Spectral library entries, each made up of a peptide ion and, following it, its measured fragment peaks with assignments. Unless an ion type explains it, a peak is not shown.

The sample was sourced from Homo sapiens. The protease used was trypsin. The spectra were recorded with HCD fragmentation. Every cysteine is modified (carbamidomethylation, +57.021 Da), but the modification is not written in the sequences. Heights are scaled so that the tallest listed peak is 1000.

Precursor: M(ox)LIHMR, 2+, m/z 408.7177
  110.07 = 88 immonium H
  158.09 = 11 y1-NH3
  175.12 = 235 y1
  197.13 = 87 b2-CH4SO
  223.16 = 11 internal IH-CO
  233.13 = 555 a2
  251.15 = 60 internal IH
  261.13 = 149 b2
  269.11 = 36 internal HM
  278.66 = 154 y4^2+
  289.13 = 34 y2-NH3
  306.16 = 298 y2
  310.21 = 59 b3-CH4SO
  335.20 = 60 y5^2+
  374.21 = 157 b3
  376.72 = 431 precursor-CH4SO^2+
  382.19 = 30 internal IHM
  426.20 = 75 y3-NH3
  443.22 = 1000 y3
  511.27 = 20 b4
  539.28 = 39 y4-NH3
  556.31 = 989 y4
  652.36 = 11 y5-NH3
  669.39 = 222 y5
Reliability: 0.99

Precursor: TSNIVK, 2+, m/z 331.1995
  129.10 = 247 y1-H2O
  130.09 = 226 y1-NH3
  147.11 = 363 y1
  161.09 = 388 a2
  171.08 = 24 b2-H2O
  185.17 = 18 internal IV-CO
  189.09 = 200 b2
  200.14 = 180 internal NI-CO
  202.08 = 242 internal SN
  213.16 = 15 internal IV
  228.14 = 200 internal NI
  228.17 = 52 y2-H2O
  246.18 = 437 y2
  285.12 = 26 b3-H2O
  297.16 = 23 internal SNI-H2O
  303.13 = 94 b3
  315.17 = 281 internal SNI
  322.19 = 60 precursor-H2O^2+
  327.21 = 57 internal NIV
  359.27 = 107 y3
  388.22 = 52 a4
  398.21 = 17 b4-H2O
  414.24 = 83 internal SNIV
  416.22 = 57 b4
  456.28 = 65 y4-NH3
  473.31 = 454 y4
  542.33 = 69 y5-H2O
  560.35 = 1000 y5
Reliability: 0.95

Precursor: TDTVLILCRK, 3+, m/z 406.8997
  129.10 = 62 y1-H2O
  130.09 = 15 y1-NH3
  147.11 = 48 y1
  173.13 = 605 internal TV-CO
  183.11 = 84 internal TV-H2O
  185.16 = 93 internal VL-CO
  189.09 = 362 a2
  199.07 = 117 b2-H2O
  199.18 = 237 internal LI-CO
  201.12 = 323 internal TV
  213.16 = 79 internal VL
  217.08 = 353 b2
  227.17 = 82 internal LI
  286.19 = 31 y2-NH3
  288.67 = 74 y4^2+
  298.14 = 287 internal DTV-H2O
  300.12 = 78 b3-H2O
  303.21 = 28 y2
  314.21 = 110 internal TVL
  316.15 = 117 internal DTV
  318.13 = 57 b3
  345.21 = 102 y5^2+
  399.19 = 89 b4-H2O
  401.75 = 187 y6^2+
  417.20 = 16 b4
  429.23 = 57 internal DTVL
  430.22 = 13 internal LCR
  446.22 = 72 y3-NH3
  451.28 = 74 y7^2+
  463.24 = 367 y3
  501.81 = 78 y8^2+
  512.27 = 51 b5-H2O
  543.31 = 30 internal ILCR
  550.32 = 55 y9-H2O^2+
  558.31 = 12 y4-H2O
  559.30 = 82 y4-NH3
  576.33 = 1000 y4
  672.38 = 48 y5-NH3
  689.41 = 784 y5
  785.47 = 51 y6-NH3
  802.49 = 911 y6
  901.56 = 102 y7
Reliability: 0.99

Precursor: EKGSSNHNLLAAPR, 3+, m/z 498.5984
  110.07 = 31 immonium H
  175.12 = 32 y1
  240.13 = 165 b2-H2O
  255.15 = 24 y2-NH3
  272.17 = 33 y2
  343.21 = 72 y3
  361.67 = 36 b7-H2O^2+
  414.25 = 356 y4
  418.69 = 135 b8-H2O^2+
  427.69 = 87 b8^2+
  446.26 = 25 y8^2+
  455.58 = 46 y13^3+
  475.23 = 105 b9-H2O^2+
  484.24 = 72 b9^2+
  492.60 = 562 precursor-H2O^3+
  492.93 = 1000 precursor-NH3^3+
  527.33 = 272 y5
  531.77 = 41 b10-H2O^2+
  532.27 = 42 b10-H2O^2+ isotope
  540.77 = 56 b10^2+
  546.80 = 40 y10^2+
  590.32 = 25 y11^2+
  609.82 = 35 y12-H2O^2+
  610.31 = 92 y12-NH3^2+
  618.83 = 414 y12^2+
  640.42 = 95 y6
  674.35 = 41 y13-NH3^2+
  722.33 = 32 b7-H2O
  754.46 = 96 y7
Reliability: 0.99

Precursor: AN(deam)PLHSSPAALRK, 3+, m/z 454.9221
  110.07 = 510 immonium H
  129.10 = 143 y1-H2O
  130.09 = 46 y1-NH3
  147.11 = 65 y1
  157.10 = 37 internal SP-CO
  159.08 = 395 a2
  167.08 = 39 internal SP-H2O
  169.10 = 37 internal PA
  183.15 = 241 internal PL-CO
  185.09 = 58 internal SP
  187.07 = 364 b2
  211.14 = 33 internal PL
  225.10 = 145 internal HS
  251.15 = 123 internal LH
  303.21 = 36 y2
  328.22 = 392 y6^2+
  348.20 = 174 internal PLH
  371.73 = 28 y7^2+
  392.90 = 454 y11^3+
  415.25 = 43 y8^2+
  416.30 = 156 y3
  431.24 = 55 y12^3+
  435.24 = 44 internal PLHS
  474.77 = 274 y9-H2O^2+
  483.78 = 1000 y9^2+
  487.34 = 515 y4
  522.27 = 160 internal PLHSS
  540.32 = 134 y10^2+
  540.82 = 155 y10^2+ isotope
  558.37 = 306 y5
  579.84 = 63 y11-H2O^2+
  588.85 = 887 y11^2+
  646.36 = 110 y12^2+
  655.43 = 470 y6
  742.46 = 242 y7
  829.49 = 601 y8
  966.55 = 133 y9
Reliability: 0.99